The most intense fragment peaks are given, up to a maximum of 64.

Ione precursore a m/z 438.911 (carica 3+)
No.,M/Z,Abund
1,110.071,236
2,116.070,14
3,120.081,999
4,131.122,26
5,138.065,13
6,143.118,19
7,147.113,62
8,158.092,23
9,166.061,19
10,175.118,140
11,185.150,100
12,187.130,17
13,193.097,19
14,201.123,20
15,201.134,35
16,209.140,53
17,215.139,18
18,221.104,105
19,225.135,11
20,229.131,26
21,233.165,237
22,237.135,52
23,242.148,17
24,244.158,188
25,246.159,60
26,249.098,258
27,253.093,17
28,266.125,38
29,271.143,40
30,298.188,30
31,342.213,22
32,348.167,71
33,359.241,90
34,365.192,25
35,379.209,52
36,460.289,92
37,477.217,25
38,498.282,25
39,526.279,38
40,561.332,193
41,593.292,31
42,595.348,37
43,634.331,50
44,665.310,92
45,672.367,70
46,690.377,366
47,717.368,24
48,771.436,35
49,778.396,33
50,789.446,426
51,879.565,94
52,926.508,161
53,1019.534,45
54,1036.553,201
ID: FIQHVETTLAR [99%]
Modified residues: none | Elemental formula: C59H95N17O17 | Calculated monoisotopic mass: 1313.7092 Da | Share of listed intensity explained: 71% | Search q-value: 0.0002 | Measured neutral mass: 1313.711 Da | Stretches of unproven order: F1-Q3
Fragment annotation:
120.08 → Imm-F
789.45 → y7
690.38 → y6
233.17 → a2
110.07 → Imm-H
1036.55 → y9-H2O
561.33 → y5
926.51 → y8
175.12 → y1
460.29 → y4
359.24 → y3
672.37 → y6-H2O
246.16 → y2
209.14 → int HV-CO
379.21 → int IQH
237.14 → int HV
526.28 → b4
266.13 → int QH
771.44 → y7-H2O
229.13 → y2-NH3
365.19 → int QHV
498.28 → a4
158.09 → y1-NH3
342.21 → y3-NH3
215.14 → int TL
242.15 → int IQ

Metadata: Digestion of the proteins employed trypsin.